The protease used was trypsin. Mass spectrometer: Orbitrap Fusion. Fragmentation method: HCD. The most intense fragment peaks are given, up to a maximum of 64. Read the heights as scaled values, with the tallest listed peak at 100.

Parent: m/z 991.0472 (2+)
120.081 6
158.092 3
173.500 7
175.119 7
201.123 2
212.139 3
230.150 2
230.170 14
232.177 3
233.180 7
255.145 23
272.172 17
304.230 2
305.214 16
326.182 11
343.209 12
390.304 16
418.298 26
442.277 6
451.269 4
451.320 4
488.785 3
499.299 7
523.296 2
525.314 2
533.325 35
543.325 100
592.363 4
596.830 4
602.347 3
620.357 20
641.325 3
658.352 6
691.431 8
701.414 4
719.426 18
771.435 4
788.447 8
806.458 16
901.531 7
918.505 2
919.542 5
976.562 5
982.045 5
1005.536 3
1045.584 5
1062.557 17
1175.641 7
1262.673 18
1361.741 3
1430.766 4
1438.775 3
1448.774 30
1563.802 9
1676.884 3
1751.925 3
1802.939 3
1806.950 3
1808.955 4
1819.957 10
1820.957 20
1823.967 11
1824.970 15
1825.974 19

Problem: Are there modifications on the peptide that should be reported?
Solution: Yes. Present: a TMTpro tag on the N-terminus.

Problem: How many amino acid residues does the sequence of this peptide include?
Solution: The peptide is 16 residues long.

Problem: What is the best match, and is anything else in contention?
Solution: {"(tmtpro)-LDSVSIGSFLDTVAPR": 0.99}

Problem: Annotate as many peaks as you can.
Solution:
* 175.119 = y1
* 272.172 = y2
* 343.209 = y3
* 442.277 = y4
* 543.325 = y5
* 658.352 = y6
* 771.435 = y7
* 918.505 = y8
* 1005.536 = y9
* 1062.557 = y10
* 1175.641 = y11
* 1262.673 = y12
* 1361.741 = y13
* 1448.774 = y14
* 1563.802 = y15
* 418.298 = b1
* 533.325 = b2
* 620.357 = b3
* 719.426 = b4
* 806.458 = b5
* 919.542 = b6
* 976.562 = b7
* 1438.775 = b11
* 158.092 = y1-NH3
* 255.145 = y2-NH3
* 326.182 = y3-NH3
* 525.314 = y5-H2O
* 641.325 = y6-NH3
* 1430.766 = y14-H2O
* 602.347 = b3-H2O
* 701.414 = b4-H2O
* 788.447 = b5-H2O
* 901.531 = b6-H2O
* 1045.584 = b8-H2O
* 390.304 = a1
* 592.363 = a3
* 691.431 = a4
* 982.045 = precursor-H2O++
* 201.123 = SI internal
* 120.081 = imm. F
* 305.214 = cleaved tag

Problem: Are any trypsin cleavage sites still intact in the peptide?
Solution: No missed cleavages.

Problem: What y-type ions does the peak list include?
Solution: y1, y2, y3, y4, y5, y6, y7, y8, y9, y10, y11, y12, y13, y14 and y15.

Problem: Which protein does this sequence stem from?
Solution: Leucine rich adaptor protein 1 (Lurap1, D4A8G3), residues 139 to 154.